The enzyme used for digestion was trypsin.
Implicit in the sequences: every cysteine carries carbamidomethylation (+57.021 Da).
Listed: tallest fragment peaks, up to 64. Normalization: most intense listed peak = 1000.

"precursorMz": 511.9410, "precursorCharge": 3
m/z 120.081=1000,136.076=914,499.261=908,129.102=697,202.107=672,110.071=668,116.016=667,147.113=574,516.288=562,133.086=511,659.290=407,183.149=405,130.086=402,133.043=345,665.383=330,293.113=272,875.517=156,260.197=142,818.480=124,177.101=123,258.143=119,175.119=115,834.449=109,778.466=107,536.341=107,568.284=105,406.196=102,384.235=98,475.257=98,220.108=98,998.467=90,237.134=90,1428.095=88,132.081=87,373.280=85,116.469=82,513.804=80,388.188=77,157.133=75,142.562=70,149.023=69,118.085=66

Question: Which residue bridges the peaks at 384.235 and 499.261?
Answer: The gap comes to 115.026. The residue that fits is aspartate (D), residue mass 115.027.

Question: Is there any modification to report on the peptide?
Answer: No, none to report.

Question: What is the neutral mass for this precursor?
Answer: 1532.801 Da, calculated as (m/z − 1.00728) × 3.

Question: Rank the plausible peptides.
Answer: RLNDCPIEYLLK, 99%

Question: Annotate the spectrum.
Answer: [(147.113, "y1 +K"), (260.197, "y2 +L"), (373.280, "y3 +L"), (536.341, "y4 +Y"), (665.383, "y5 +E"), (778.466, "y6 +I"), (875.517, "y7 +P"), (384.235, "b3 +RLN"), (499.261, "b4 +D"), (659.290, "b5 +C"), (998.467, "b8 +PIE"), (129.102, "y1-H2O"), (130.086, "y1-NH3"), (388.188, "internal IEY-H2O"), (406.196, "internal IEY"), (133.043, "Imm-C(cam)"), (136.076, "Imm-Y")]

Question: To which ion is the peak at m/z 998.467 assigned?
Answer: The identity of the m/z 998.467 peak is b8: the first 8 residues (RLNDCPIE), charge 1+.

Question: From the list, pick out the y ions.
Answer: y1, y2, y3, y4, y5, y6 and y7.